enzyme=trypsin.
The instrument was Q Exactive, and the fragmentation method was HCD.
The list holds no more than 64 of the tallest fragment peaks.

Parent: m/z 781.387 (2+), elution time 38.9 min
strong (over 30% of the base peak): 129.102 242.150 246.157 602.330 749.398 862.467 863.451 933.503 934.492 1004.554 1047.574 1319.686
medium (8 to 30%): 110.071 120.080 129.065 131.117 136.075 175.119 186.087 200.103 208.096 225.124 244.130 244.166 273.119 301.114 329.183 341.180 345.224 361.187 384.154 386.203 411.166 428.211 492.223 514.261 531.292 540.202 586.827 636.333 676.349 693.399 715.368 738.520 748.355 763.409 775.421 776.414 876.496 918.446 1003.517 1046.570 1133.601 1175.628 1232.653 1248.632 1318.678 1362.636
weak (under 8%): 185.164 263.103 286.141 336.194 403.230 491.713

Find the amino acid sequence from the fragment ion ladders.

The precursor, m/z 781.387 with charge state 2+, has neutral mass 1560.759 Da.

y ladder as read from the C-terminus, with water plus a proton (19.018) as the base:
y1 175.119: +156.101 = R
y2 246.157: +71.038 = A
y3 345.224: +99.067 = V
y(n) 531.292: +186.068 = a gap that could be W, or A + D, or E + G
y(n) 602.330: +71.038 = A
y(n) 749.398: +147.068 = F
y(n) 862.467: +113.069 = L/I
y(n) 933.503: +71.036 = A
y(n) 1004.554: +71.051 = A
y(n) 1133.601: +129.047 = E
y(n) 1248.632: +115.031 = D
Going from the last y ion to the whole peptide (MH+): 313.13 = a gap that this step does not resolve

Here is the b series, read from the N-terminus and starting from a proton (1.007):
b(n) 129.065: +128.058 = a gap that could be Q, or A + G
b(n) 200.103: +71.038 = A

Joining the ladders at b 200.103 and y 1248.632: 114.04 = maybe N, or G + G

That gives (128.058 Da)A(114.04 Da)DEAALFA(186.068 Da)VAR; these steps do not settle the rest. Read L as L or I.

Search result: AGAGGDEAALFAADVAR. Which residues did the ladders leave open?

128.058 = AG (calculated 128.059)
114.04 = GG (calculated 114.043)
186.068 = AD (calculated 186.064)
The peptide's calculated mass is 1560.753 Da.

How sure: 99%
Annotation: 120.080 (imm. F), 129.065 (b2), 175.119 (y1), 186.087 (internal GAG), 200.103 (b3), 246.157 (y2), 286.141 (internal ADV), 301.114 (internal AGGD), 345.224 (y3), 411.166 (b6-H2O), 514.261 (y5-NH3), 531.292 (y5), 540.202 (b7-H2O), 602.330 (y6), 749.398 (y7), 862.467 (y8), 933.503 (y9), 1004.554 (y10), 1133.601 (y11), 1248.632 (y12)
Probable second peptide in the scan: LQSGQIASVALMDAR [z=2] - 242.150 (b2), 329.183 (b3), 386.203 (b4), 492.223 (y4), 676.349 (y6), 1046.570 (y10), 1318.678 (y13)